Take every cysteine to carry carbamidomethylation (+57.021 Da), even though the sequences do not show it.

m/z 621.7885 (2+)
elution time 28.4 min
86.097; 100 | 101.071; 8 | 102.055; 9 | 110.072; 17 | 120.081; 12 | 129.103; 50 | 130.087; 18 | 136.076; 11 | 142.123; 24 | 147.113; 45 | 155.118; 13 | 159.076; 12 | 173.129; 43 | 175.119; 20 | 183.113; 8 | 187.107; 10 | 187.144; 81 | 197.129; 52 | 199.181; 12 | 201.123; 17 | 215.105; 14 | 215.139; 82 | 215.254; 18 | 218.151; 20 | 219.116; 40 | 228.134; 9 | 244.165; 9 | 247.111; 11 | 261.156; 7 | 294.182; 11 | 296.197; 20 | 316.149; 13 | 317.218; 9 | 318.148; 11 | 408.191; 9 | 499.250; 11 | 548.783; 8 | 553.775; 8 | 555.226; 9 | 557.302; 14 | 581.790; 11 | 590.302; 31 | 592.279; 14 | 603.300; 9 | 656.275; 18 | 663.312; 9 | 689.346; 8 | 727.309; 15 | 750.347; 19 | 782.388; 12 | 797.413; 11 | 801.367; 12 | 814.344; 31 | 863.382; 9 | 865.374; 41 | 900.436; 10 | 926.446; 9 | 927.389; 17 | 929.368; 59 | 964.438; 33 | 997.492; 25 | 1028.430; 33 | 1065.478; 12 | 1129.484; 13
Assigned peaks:
| m/z | ion |
|---|---|
| 147.113 | y1 +K |
| 261.156 | y2 +N |
| 408.191 | y3 +M(+15.99) |
| 555.226 | y4 +M(+15.99) |
| 656.275 | y5 +T |
| 727.309 | y6 +A |
| 814.344 | y7 +S |
| 929.368 | y8 +D |
| 1028.430 | y9 +V |
| 1129.484 | y10 +T |
| 215.139 | b2 +IT |
| 129.103 | y1-H2O |
| 130.087 | y1-NH3 |
| 592.279 | y5-CH4SO |
| 663.312 | y6-CH4SO |
| 750.347 | y7-CH4SO |
| 865.374 | y8-CH4SO |
| 964.438 | y9-CH4SO |
| 197.129 | b2-H2O |
| 296.197 | b3-H2O |
| 187.144 | a2 |
| 159.076 | internal-SA |
| 173.129 | internal-TV-CO |
| 183.113 | internal-TV-H2O |
| 201.123 | internal-TV |
| 316.149 | internal-TVD |
| 86.097 | L/I immonium |
Likeliest peptide: ITVDSATM(+15.99)M(+15.99)NK
ID confidence: confident
Not ruled out: n/a
Monoisotopic mass: 1241.5632 Da; Precursor error: -0.6 ppm; Cleavages seen: 10 of 10; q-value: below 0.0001; Protein: 1-deoxy-D-xylulose 5-phosphate reductoisomerase, apicoplastic (DXR, D7FLF2); Organism: Ectocarpus siliculosus; Precursor neutral mass: 1241.562 Da

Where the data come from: The sample was taken from Ectocarpus siliculosus. Sample details: strain: Ec32; material: histones from isolated nuclei; extract: acid-extracted histones, SDS-PAGE gel band, protease digest. Proteins were subjected to digestion with trypsin. Fragmentation by HCD; spectra measured on Q Exactive HF-X.